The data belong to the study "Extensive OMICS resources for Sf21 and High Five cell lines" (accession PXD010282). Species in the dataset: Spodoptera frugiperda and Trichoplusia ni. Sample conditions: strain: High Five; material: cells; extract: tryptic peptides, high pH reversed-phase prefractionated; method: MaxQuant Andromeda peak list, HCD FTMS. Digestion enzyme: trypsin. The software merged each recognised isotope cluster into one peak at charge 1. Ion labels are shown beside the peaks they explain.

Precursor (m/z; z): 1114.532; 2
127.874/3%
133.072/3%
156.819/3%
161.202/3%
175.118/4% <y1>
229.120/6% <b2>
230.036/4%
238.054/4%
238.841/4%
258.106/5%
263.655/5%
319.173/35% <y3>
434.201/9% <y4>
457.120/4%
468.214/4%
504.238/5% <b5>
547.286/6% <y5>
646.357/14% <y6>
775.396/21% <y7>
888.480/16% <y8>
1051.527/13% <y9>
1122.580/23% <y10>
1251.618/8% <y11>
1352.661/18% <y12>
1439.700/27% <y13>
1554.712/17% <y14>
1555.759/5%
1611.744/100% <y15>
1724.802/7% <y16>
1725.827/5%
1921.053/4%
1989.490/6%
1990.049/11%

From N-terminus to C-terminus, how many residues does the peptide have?
Residues: 21.

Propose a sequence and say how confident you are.
1. IDTSSLGDSTEAYIEVLDGSR [high, 99%]

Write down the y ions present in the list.
y1, y3, y4, y5, y6, y7, y8, y9, y10, y11, y12, y13, y14, y15 and y16.

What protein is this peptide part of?
Transcription elongation factor SPT6 (LOC126911992, A0A9R0F0C7, Spodoptera frugiperda), residues 1036 to 1056 (shared; other genes: 2).